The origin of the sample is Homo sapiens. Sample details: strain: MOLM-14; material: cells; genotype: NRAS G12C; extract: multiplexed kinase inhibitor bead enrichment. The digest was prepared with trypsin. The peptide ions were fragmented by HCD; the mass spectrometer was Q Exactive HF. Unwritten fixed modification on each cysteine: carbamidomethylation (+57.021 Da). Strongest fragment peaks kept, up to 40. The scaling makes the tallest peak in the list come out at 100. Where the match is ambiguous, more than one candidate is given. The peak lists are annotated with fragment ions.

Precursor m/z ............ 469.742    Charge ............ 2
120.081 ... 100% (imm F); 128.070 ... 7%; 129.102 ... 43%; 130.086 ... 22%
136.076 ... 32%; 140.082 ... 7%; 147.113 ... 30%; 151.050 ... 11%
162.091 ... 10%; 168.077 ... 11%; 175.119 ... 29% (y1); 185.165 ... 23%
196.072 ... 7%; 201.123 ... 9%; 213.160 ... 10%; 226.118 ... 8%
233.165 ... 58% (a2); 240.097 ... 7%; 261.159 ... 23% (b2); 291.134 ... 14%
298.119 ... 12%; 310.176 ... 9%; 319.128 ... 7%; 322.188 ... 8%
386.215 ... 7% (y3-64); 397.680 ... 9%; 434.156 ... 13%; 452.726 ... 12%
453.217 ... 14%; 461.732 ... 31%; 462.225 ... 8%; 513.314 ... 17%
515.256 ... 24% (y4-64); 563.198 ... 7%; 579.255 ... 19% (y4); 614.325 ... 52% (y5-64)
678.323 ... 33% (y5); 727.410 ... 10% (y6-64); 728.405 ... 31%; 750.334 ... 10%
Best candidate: FLVEQM(+15.99)R (good, 90%)
Modifications: oxidation on M6
Elemental formula: C41H67N11O12S
Calculated monoisotopic mass: 937.4691 Da
Share of listed intensity explained: 45%
Bonds covered: 3 of 6
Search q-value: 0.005
Protein's organism: Homo sapiens
Precursor neutral mass: 937.469 Da
Order not shown by the fragments: F1-L2, E4-M6